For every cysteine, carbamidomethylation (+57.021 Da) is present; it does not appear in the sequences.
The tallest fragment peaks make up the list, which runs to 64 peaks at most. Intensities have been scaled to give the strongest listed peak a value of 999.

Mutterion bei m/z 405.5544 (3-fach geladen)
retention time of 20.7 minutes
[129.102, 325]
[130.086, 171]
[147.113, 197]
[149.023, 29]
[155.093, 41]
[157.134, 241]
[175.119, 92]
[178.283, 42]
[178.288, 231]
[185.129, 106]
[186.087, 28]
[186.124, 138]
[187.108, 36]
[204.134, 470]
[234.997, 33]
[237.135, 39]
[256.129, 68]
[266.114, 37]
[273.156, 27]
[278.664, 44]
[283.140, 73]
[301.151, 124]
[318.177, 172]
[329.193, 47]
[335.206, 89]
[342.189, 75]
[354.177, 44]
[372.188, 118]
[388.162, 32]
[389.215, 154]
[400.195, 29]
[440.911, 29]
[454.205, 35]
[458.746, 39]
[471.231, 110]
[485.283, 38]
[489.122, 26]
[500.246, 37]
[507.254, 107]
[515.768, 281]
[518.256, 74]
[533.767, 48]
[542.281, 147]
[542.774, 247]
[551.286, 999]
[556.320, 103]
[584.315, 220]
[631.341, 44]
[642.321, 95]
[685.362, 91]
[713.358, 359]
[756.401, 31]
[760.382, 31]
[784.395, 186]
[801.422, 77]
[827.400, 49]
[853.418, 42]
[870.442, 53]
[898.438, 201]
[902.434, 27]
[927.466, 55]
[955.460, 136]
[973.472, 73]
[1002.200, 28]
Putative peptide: IANRELEANGK (very high, 99%)
Modified residues: none
Calculated monoisotopic mass: 1213.6415 Da
Protein: DNA-directed RNA polymerase subunit beta' (rpoC, P0A8T8)
Species: Escherichia coli
Residues whose order the peaks leave open: none
Fragment ions: 129.102 [y1-H2O], 130.086 [y1-NH3], 147.113 [y1], 157.134 [a2], 185.129 [b2], 186.087 [int(AN)], 186.124 [y2-H2O], 187.108 [y2-NH3], 204.134 [y2], 301.151 [y3-NH3], 318.177 [y3], 342.189 [int(ANR)], 372.188 [y4-NH3], 389.215 [y4], 400.195 [int(NRE)], 458.746 [y8++], 471.231 [int(ANRE)], 500.246 [y5-H2O], 507.254 [y9-NH3++], 515.768 [y9++], 518.256 [y5], 542.281 [y10-H2O++], 542.774 [y10-NH3++], 551.286 [y10++], 556.320 [a5], 584.315 [b5], 631.341 [y6], 760.382 [y7]

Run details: Species of origin: Escherichia coli. Recorded for this sample: run type: fraction series; strain: K12; material: affinity pull-down eluate from cell lysate; genotype: SPA-tagged rpoB; treatment: anti-FLAG pull-down, bait RpoB; extract: sulfo-SDA crosslinked tryptic peptides, peptide size exclusion fraction; fraction: SEC fraction 11. Proteins were subjected to digestion with trypsin. The experiment used Orbitrap Fusion Lumos as its mass spectrometer.